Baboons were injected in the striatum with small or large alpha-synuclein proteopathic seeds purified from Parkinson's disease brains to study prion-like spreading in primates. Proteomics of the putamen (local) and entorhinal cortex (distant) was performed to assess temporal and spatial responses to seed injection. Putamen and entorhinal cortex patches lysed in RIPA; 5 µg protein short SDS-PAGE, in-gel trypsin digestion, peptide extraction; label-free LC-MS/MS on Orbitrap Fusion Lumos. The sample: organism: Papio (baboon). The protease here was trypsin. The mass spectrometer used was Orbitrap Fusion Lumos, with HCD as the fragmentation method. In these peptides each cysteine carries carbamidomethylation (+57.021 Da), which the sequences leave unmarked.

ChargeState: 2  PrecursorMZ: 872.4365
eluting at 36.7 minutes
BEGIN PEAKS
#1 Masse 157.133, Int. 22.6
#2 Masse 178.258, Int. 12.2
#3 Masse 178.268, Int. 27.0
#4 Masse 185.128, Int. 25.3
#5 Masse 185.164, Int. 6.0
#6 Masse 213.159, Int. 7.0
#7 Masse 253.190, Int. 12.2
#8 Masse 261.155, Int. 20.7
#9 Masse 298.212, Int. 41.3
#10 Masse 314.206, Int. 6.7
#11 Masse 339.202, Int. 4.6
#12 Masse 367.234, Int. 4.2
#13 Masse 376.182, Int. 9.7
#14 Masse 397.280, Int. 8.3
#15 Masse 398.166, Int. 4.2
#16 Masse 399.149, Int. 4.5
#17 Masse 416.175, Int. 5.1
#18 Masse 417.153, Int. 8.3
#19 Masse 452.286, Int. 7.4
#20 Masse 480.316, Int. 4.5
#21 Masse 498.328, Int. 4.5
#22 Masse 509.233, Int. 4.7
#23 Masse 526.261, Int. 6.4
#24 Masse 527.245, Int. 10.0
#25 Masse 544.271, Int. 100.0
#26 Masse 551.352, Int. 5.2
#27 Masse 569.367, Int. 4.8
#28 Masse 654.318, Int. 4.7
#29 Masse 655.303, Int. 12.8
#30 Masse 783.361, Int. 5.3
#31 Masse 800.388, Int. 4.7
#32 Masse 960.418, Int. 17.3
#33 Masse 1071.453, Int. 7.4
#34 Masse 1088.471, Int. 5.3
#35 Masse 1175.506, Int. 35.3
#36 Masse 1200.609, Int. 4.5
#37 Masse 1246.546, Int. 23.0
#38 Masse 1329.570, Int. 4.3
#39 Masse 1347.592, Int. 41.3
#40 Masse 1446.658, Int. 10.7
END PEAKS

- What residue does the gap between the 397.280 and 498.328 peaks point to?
  Peak-to-peak difference 101.048; matches threonine (T), residue mass 101.048.

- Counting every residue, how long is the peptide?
  Length: 16 residues.

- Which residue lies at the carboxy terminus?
  It is lysine (K).

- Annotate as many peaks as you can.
  544.271 = y5, 298.212 = b3, 1347.592 = y12, 1175.506 = y10, 185.128 = b2, 1246.546 = y11, 157.133 = a2, 261.155 = y2, 960.418 = y8, 655.303 = y6-NH3, 1446.658 = y13, 527.245 = y5-NH3, 376.182 = y3, 397.280 = b4, 417.153 = int QCQ, 1071.453 = y9-NH3, 213.159 = int LV, 314.206 = int LVT, 526.261 = y5-H2O, 185.164 = int LV-CO, 1088.471 = y9, 783.361 = y7-NH3, 551.352 = b6-H2O, 569.367 = b6, 654.318 = y6-H2O, 800.388 = y7, 480.316 = b5-H2O, 498.328 = b5, 1200.609 = b11, 398.166 = int PADN

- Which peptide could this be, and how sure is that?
  ALLVTASQCQQPADNK - very strong

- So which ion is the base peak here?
  m/z 544.271 is assigned as y5, that is, the last 5 residues (PADNK), charge 1+.

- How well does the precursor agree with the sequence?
  The deviation from the calculated m/z of 872.4383 is -2.1 ppm.

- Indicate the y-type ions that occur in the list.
  y2, y3, y5, y7, y8, y9, y10, y11, y12 and y13.